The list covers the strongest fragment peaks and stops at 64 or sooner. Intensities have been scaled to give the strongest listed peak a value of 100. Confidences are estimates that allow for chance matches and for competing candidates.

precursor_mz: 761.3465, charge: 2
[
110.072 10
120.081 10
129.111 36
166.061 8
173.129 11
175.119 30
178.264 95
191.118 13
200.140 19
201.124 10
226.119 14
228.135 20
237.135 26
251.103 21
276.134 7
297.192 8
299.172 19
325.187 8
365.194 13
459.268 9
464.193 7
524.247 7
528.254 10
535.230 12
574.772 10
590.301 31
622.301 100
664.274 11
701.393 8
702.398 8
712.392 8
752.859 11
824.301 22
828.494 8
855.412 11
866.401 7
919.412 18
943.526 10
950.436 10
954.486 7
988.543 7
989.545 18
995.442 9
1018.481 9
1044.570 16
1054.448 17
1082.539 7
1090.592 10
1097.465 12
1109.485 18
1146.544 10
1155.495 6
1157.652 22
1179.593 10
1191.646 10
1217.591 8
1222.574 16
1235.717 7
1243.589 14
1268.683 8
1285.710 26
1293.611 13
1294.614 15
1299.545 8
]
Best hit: DYPGAVM(+15.99)MITHDR [toss-up]; alternatively DYPGAVMM(+15.99)ITHDR [toss-up]
Same sequence; the site is what is uncertain.
Taxon: Rhizobium etli
Precursor neutral mass: 1520.678 Da
Interpreted peaks, taking the likeliest candidate:
ion	m/z
y11++	622.301
y11-CH4SO++	590.301
y1	175.119
a2	251.103
internal-GAV	228.135
y7	919.412
internal-PGA	226.119
y11	1243.589
y7-CH4SO	855.412
y4	528.254
y10	1146.544
y11-CH4SO	1179.593
immonium H	110.072
y8	1018.481
internal-PGAV	325.187
y10-CH4SO	1082.539
y8-CH4SO	954.486

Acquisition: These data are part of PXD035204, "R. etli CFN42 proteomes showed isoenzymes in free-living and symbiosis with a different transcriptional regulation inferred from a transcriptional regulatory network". Species of origin: Rhizobium etli CFN 42. Cells lysed in urea/CHAPS, reduced, alkylated with IAA, ethanol-precipitated, lysines chemically acetylated, trypsin-digested, SDC removed; nano-LC-MS/MS on Orbitrap, MaxQuant label-free identification. Recorded for this sample: strain: CFN42; material: free-living cells; setting: free-living culture; time: 6 h growth; medium: minimal medium with ammonium chloride and succinate. Proteolysis: trypsin. Fragmentation by HCD; spectra measured on LTQ.